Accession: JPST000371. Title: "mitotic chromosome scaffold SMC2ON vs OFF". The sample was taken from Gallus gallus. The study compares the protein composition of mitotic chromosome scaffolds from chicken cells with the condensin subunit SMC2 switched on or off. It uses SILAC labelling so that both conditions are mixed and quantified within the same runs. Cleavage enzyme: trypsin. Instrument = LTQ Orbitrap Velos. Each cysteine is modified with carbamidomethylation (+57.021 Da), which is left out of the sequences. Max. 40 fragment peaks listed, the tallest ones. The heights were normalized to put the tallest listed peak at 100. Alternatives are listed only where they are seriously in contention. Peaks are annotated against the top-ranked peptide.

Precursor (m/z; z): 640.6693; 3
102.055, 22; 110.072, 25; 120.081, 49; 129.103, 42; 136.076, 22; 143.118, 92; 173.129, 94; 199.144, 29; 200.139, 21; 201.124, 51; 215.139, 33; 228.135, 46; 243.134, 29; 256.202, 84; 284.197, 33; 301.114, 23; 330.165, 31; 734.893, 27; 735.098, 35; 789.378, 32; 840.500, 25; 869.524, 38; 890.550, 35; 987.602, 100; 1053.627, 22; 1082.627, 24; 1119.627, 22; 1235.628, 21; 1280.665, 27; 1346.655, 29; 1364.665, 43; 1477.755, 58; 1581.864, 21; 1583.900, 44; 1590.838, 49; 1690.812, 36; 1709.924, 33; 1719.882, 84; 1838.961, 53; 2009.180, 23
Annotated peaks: 1235.628: y10 | 1364.665: y11 | 1477.755: y12 | 1590.838: y13 | 1719.882: y14 | 201.124: b2 | 330.165: b3 | 1346.655: y11-H2O | 173.129: a2 | 102.055: Imm-E
Rank 1: SLELIEEK(+8)EGELDELR(+10)
Probability correct: 0.35
Precursor neutral mass: 1918.986 Da